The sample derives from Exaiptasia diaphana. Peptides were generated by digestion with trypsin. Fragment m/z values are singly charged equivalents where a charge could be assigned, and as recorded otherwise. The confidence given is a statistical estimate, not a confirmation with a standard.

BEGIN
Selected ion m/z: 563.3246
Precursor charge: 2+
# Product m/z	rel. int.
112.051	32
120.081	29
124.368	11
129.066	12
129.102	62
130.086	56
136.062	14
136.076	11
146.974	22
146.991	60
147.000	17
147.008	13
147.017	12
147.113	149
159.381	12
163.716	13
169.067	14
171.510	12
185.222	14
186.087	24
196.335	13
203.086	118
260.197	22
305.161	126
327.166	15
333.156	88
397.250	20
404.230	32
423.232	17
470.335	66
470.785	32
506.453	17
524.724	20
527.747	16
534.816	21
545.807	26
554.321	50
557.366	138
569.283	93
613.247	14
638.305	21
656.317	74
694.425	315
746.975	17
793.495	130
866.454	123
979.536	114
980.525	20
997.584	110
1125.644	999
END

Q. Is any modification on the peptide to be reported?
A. None.

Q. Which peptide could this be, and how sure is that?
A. GAGFVHSPLIK (very high, 99%)

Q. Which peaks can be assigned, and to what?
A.
imm(F)	120.081
b2	129.066
y1-H2O	129.102
y1-NH3	130.086
y1	147.113
b3	186.087
y2	260.197
a4	305.161
b4	333.156
y7^2	397.250
y4	470.335
y8^2	470.785
y10^2	534.816
p-H2O^2	554.321
y5	557.366
b6	569.283
b7-H2O	638.305
b7	656.317
y6	694.425
y7	793.495
b9	866.454
b10	979.536
y9	997.584
p	1125.644

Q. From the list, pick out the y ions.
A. y1, y2, y4, y5, y6, y7, y8, y9 and y10.

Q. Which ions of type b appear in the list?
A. b2, b3, b4, b6, b7, b9 and b10.

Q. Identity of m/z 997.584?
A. The peak at m/z 997.584 is assigned to y9, which represents the last 9 residues (GFVHSPLIK), charge 1+.